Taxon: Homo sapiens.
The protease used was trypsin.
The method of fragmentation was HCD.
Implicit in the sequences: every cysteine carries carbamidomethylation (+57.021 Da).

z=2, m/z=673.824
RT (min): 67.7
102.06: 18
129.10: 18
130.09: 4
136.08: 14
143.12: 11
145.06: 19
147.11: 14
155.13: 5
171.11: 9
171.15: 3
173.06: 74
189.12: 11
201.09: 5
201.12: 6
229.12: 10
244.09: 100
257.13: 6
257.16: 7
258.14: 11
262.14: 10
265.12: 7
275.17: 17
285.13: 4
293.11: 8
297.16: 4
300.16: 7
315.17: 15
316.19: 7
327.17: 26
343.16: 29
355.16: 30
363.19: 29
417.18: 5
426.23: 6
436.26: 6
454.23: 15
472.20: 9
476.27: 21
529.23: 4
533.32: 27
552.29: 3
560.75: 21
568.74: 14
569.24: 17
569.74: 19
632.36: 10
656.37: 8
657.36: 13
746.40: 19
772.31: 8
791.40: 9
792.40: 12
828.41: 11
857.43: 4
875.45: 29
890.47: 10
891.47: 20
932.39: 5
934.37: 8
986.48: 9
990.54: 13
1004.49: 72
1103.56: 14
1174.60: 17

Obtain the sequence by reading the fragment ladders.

Charge 2+ and m/z 673.824 put the neutral mass of the precursor at 1345.633 Da.

Here is the y series, read from the C-terminus and starting from water plus a proton (19.018):
y1 147.11: +128.09 = K
y2 262.14: +115.03 = D
y3 363.19: +101.05 = T
y4 476.27: +113.08 = L/I
y? 632.36: +156.09 = perhaps R, or G + V (order unknown)
y? 746.40: +114.04 = N
y? 875.45: +129.05 = E
y? 1004.49: +129.04 = E
y? 1103.56: +99.07 = V
y? 1174.60: +71.04 = A
MH+ - last y ion: 172.04 = perhaps D + G (order unknown)

Reading the b ions from the N-terminus, with a proton (1.007) as the start:
b? 173.06: +172.05 = perhaps D + G (order unknown)
b? 244.09: +71.03 = A
b? 343.16: +99.07 = V
b? 472.20: +129.04 = E
b? 772.31: +300.11 = perhaps H + Y, or N + W (order unknown)

b 772.31 plus y 632.36 differs from the neutral mass plus two protons by 57.02 = G
b 772.31 plus y 476.27 differs from the neutral mass plus two protons by 99.07 = V

Partial sequence: [172.05 Da]AVEENGVLTDK. Mass does not tell L from I, so L stands for either.

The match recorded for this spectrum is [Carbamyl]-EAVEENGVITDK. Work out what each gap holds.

- [Carbamyl]-E: calculated 172.048, observed 172.05
The peptide's calculated mass is 1345.636 Da.

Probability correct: 99%
Assigned peaks:
- 147.11: y1
- 262.14: y2
- 363.19: y3
- 476.27: y4
- 632.36: y6
- 746.40: y7
- 875.45: y8
- 1004.49: y9
- 1103.56: y10
- 552.29: y10 2+
- 1174.60: y11
- 173.06: b1
- 244.09: b2
- 343.16: b3
- 472.20: b4
- 772.31: b7
- 129.10: y1-H2O
- 130.09: y1-NH3
- 857.43: y8-H2O
- 986.48: y9-H2O
- 145.06: a1
- 315.17: a3
- 143.12: internal-AV-CO
- 171.11: internal-AV
- 201.12: internal-VE-CO
- 229.12: internal-VE
- 300.16: internal-AVE
- 102.06: imm E